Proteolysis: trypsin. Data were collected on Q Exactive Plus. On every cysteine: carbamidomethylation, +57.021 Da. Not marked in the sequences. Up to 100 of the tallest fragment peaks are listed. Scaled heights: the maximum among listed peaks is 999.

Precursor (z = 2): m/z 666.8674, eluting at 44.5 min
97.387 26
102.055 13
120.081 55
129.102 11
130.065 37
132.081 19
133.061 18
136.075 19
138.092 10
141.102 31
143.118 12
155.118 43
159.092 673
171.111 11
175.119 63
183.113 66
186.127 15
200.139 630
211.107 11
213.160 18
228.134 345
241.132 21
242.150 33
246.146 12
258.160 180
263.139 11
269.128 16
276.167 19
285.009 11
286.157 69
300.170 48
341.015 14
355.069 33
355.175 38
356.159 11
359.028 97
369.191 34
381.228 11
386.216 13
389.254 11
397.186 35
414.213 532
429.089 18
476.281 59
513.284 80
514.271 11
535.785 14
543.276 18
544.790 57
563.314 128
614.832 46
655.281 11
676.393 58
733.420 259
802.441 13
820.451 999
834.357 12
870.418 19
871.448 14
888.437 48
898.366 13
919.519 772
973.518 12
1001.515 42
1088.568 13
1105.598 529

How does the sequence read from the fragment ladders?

Precursor record: m/z 666.8674 | charge 2+ | neutral mass 1331.720 Da.

y series, read from the C-terminus, beginning at water plus a proton (19.018):
y1 175.119: +156.101 = R
y2 276.167: +101.048 = T
y3 389.254: +113.087 = L/I
y4 476.281: +87.027 = S
y5 563.314: +87.033 = S
y6 676.393: +113.079 = L/I
y7 733.420: +57.027 = G
y8 820.451: +87.031 = S
y9 919.519: +99.068 = V
y10 1105.598: +186.079 = W
From the end of the y ladder to the whole peptide (MH+): 227.13 = a gap that may be A + R, or L/I + N, or Q + V (this step gives no order)

With a proton (1.007) as the starting point, the b ladder from the N-terminus reads:
b2 228.134: +227.127 = a gap that may be A + R, or L/I + N, or Q + V (this step gives no order)
b3 414.213: +186.079 = W
b4 513.284: +99.071 = V

Together the steps give {227.127}WVSGLSSLTR, with each open stretch written as its mass. I and L are not distinguished.

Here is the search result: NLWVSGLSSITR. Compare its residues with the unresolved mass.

227.127 Da is NL, whose residues add up to 227.127.
The peptide's calculated mass is 1331.720 Da.

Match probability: 0.99
Peak identities: 175.119 [y1], 276.167 [y2], 389.254 [y3], 476.281 [y4], 563.314 [y5], 676.393 [y6], 733.420 [y7], 820.451 [y8], 919.519 [y9], 1105.598 [y10], 228.134 [b2], 414.213 [b3], 513.284 [b4], 802.441 [y8-H2O], 1088.568 [y10-NH3], 544.790 [y10-NH3²⁺], 211.107 [b2-NH3], 397.186 [b3-NH3], 200.139 [a2], 386.216 [a3], 143.118 [int. GL-CO], 171.111 [int. GL], 258.160 [int. WV-CO], 286.157 [int. WV], 300.170 [int. LW], 159.092 [imm W]